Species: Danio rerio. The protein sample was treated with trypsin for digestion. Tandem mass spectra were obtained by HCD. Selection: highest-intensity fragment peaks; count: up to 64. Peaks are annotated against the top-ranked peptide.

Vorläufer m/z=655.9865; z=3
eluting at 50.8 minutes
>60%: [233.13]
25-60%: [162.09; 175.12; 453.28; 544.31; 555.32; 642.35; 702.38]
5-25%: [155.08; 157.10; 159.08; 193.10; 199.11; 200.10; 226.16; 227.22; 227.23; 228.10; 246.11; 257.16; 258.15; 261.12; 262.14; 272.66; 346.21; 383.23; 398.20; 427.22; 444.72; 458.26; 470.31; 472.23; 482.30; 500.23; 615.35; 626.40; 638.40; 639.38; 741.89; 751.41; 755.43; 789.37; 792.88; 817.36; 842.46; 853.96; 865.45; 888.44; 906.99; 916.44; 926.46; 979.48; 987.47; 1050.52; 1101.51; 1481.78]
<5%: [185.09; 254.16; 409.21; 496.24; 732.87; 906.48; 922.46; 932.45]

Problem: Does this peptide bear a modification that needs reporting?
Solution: No modifications to list.

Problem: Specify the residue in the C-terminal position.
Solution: It is lysine (K).

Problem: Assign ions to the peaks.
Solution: 159.08 b2; 257.16 y2-H2O; 258.15 y2-NH3; 272.66 y5^2; 346.21 y3; 398.20 internal-PTAQ; 472.23 a5; 500.23 b5; 544.31 y5; 615.35 y6; 702.38 y7; 789.37 a8; 817.36 b8; 865.45 y8; 888.44 a9; 916.44 b9; 922.46 y9; 979.48 y10; 987.47 b10; 1050.52 y11; 1101.51 b12

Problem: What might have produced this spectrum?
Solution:
  SAGFHPGYVAGGYSAPTAQK | 99%

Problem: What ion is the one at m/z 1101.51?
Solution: At m/z 1101.51: b12, corresponding to the first 12 residues (SAGFHPGYVAGG), charge 1+.

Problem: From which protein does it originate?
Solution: Si:ch211-175l6.9 protein (ubn2b, A7MD64), residues 877 to 896.

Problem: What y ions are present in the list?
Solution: y3, y5, y6, y7, y8, y9, y10 and y11.